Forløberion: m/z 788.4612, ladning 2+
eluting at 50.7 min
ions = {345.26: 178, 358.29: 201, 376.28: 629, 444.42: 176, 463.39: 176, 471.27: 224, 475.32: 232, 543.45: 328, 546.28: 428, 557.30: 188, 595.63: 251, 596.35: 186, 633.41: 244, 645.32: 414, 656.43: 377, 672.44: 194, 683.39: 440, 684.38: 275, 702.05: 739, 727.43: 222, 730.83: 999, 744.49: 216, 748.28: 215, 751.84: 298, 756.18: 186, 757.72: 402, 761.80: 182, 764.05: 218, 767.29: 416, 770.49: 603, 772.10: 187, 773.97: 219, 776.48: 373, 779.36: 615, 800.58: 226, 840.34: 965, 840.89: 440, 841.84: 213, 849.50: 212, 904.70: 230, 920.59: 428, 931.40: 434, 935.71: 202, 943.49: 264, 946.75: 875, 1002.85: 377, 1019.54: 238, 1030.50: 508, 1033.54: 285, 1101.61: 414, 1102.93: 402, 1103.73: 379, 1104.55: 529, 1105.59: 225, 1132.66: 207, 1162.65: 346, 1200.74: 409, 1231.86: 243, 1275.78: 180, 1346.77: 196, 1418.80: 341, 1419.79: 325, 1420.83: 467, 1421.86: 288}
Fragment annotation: 376.28 y1, 475.32 y2, 546.28 y3, 645.32 y4, 776.48 y5, 1033.54 y7, 1162.65 y8, 1275.78 y9, 543.45 b3, 672.44 b4, 931.40 b6, 1030.50 b7, 1101.61 b8, 1200.74 b9, 358.29 y1-18, 779.36 p-18^2
Plausible peptides:
1) [+229.1629]-AIEEQMVAVK[+229.1629] [high]
PTMs: a TMT 6/10/11-plex tag on the N-terminus and a TMT 6/10/11-plex tag on K10
Chemical formula: C64[13C]8H124N14[15N]2O20S
Error: -1.8 ppm
Bond coverage: 9 of 9
Species: Mus musculus

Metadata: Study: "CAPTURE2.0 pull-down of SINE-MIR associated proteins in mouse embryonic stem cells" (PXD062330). The sample under study is from Mus musculus. The sample: strain: embryonic stem cells; material: cells; extract: CAPTURE2.0 biotin pull-down (biotinylated dCas9 with MIR-targeting sgRNAs). Enzyme: trypsin. Fragmentation: CID; instrument: Orbitrap Eclipse. Expect fragment mass errors of up to 0.5 m/z.